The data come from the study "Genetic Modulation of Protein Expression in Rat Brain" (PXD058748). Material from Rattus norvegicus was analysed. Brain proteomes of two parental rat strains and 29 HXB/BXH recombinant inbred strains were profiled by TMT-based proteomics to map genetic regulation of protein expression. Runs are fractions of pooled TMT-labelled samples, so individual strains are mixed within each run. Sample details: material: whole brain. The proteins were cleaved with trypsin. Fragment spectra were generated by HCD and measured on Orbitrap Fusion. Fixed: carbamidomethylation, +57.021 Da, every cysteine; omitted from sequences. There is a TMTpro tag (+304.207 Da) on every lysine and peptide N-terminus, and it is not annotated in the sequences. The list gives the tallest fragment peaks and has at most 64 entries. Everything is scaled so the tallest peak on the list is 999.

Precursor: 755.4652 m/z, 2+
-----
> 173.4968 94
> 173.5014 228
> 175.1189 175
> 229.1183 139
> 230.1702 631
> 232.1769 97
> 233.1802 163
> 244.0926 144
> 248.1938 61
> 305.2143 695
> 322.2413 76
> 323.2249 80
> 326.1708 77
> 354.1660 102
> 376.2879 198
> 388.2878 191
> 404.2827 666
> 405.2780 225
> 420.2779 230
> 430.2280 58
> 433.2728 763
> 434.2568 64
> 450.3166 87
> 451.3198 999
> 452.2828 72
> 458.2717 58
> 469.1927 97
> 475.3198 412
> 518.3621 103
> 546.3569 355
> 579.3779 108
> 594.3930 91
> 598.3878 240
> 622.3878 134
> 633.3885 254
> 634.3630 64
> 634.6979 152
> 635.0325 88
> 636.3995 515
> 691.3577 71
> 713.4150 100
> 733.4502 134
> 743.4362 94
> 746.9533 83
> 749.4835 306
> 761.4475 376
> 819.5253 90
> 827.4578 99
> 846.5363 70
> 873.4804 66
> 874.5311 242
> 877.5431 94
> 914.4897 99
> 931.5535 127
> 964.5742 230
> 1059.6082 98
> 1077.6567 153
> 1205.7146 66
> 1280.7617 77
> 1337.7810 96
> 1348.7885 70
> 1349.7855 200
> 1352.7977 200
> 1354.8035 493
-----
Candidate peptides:
  QLSQLGQK | 99%
Formula: C54[13C]14H118N14[15N]4O19
Theoretical neutral mass: 1508.9172 Da
Precursor mass error: -0.9 ppm
Explained intensity: 47%
Bond coverage: 7 of 7
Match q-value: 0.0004
Taxon: Rattus norvegicus
Interpreted peaks: 451.32 = y1, 579.38 = y2, 636.40 = y3, 749.48 = y4, 877.54 = y5, 964.57 = y6, 1077.66 = y7, 433.27 = b1, 546.36 = b2, 633.39 = b3, 761.45 = b4, 874.53 = b5, 931.55 = b6, 1059.61 = b7, 743.44 = b4-H2O, 405.28 = a1, 518.36 = a2, 733.45 = a4, 846.54 = a5, 746.95 = prec-NH3^2, 305.21 = cleaved tag